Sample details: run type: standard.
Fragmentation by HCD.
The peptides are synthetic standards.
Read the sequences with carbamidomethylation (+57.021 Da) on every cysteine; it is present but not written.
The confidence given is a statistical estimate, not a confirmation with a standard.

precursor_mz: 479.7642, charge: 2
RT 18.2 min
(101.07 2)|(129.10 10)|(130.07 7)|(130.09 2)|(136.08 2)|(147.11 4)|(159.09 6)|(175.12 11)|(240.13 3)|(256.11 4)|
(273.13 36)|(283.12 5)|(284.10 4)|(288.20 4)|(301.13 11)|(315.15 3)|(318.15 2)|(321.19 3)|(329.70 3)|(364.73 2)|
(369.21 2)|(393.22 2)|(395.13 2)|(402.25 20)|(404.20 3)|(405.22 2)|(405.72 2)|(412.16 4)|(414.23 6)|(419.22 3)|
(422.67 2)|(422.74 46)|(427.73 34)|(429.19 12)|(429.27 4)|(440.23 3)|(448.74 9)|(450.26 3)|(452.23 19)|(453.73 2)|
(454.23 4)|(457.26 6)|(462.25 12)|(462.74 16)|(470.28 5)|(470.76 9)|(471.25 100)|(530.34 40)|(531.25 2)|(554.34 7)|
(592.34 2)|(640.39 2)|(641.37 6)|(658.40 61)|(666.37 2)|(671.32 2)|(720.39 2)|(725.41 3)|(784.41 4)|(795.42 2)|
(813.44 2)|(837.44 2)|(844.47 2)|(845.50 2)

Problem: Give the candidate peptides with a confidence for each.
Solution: NWQKNLR
Reliability: confident, 99%

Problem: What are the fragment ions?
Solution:
101.07  imm Q
159.09  imm W
175.12  y1
273.13  a2
283.12  b2-H2O
284.10  b2-NH3
288.20  y2
301.13  b2
315.15  WQ internal
321.19  y5-NH3^2+
329.70  y5^2+
402.25  y3
412.16  b3-NH3
414.23  y6-NH3^2+
422.74  y6^2+
429.19  b3
470.76  precursor-H2O^2+
471.25  precursor-NH3^2+
530.34  y4
641.37  y5-NH3
658.40  y5
671.32  b5
784.41  b6
844.47  y6

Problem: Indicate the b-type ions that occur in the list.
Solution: b2, b3, b5 and b6.